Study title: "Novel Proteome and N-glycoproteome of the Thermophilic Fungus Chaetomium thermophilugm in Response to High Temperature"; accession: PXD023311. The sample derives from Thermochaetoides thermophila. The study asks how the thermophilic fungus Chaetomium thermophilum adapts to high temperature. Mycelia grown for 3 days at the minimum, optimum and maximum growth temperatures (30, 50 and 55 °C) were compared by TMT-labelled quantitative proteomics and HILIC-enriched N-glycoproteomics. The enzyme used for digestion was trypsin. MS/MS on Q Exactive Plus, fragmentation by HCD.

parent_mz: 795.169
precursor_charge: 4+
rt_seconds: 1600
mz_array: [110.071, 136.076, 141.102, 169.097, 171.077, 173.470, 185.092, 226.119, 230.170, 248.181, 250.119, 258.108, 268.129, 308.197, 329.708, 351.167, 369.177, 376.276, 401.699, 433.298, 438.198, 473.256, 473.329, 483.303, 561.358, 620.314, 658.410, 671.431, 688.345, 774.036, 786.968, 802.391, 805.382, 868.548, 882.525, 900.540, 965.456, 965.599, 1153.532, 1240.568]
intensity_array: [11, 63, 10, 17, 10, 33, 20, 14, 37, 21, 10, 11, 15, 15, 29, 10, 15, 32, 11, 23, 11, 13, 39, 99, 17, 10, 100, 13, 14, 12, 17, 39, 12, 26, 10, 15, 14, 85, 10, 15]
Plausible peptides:
1) (+229.16)-DGATNNYSTSPTSSTPSTTLPPLPQGK(+229.16) (confidence 90%)
Modified residues: a TMT 6/10/11-plex tag on the N-terminus and a TMT 6/10/11-plex tag on K27
Theoretical neutral mass: 3176.6243 Da
Explained intensity: 68%
Species: Chaetomium thermophilum
Annotation:
ion	m/z
y4	658.410
y7++	483.303
y7	965.599
immonium Y	136.076
b6	802.391
intact tag	230.170
y1	376.276
y4++	329.708
y6	868.548
y2	433.298
internal-SP	185.092
y3	561.358
internal-LPP	308.197
b10	1240.568
b5	688.345
b7	965.456
internal-PQ	226.119
b3	473.256
b9	1153.532